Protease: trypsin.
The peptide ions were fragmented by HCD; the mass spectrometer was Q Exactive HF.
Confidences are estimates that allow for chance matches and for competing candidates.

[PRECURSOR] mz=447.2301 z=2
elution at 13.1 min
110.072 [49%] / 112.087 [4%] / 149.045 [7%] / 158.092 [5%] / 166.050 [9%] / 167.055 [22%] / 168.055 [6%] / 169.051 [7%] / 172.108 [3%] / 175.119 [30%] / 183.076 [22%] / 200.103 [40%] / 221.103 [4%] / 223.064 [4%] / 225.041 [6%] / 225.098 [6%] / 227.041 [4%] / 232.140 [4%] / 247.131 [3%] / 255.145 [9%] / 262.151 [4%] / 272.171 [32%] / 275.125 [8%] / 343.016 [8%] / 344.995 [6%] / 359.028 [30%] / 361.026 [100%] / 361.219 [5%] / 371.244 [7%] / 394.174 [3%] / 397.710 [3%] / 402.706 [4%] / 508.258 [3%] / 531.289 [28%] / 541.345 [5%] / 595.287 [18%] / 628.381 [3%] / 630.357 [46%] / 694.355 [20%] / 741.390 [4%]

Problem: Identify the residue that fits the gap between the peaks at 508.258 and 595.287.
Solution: They sit 87.029 apart, and that matches serine (S) (residue mass 87.032).

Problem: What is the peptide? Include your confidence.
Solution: {"AQVSM(ox)VSR": "secure, 99%"}

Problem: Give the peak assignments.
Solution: y1 +R 175.12 | y2 +S 262.15 | y3 +V 361.22 | y4 +M(ox) 508.26 | y5 +S 595.29 | y6 +V 694.36 | b2 +AQ 200.10 | y1-17 158.09 | y5-64 531.29 | y6-64 630.36 | y7-18^2 402.71 | b2-17 183.08 | a2 172.11 | imm. R-17 112.09

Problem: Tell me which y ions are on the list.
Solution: y1, y2, y3, y4, y5 and y6.

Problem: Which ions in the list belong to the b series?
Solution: b2.

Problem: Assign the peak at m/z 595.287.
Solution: The peak at m/z 595.287 belongs to y5, i.e. the last 5 residues (SMVSR), charge 1+.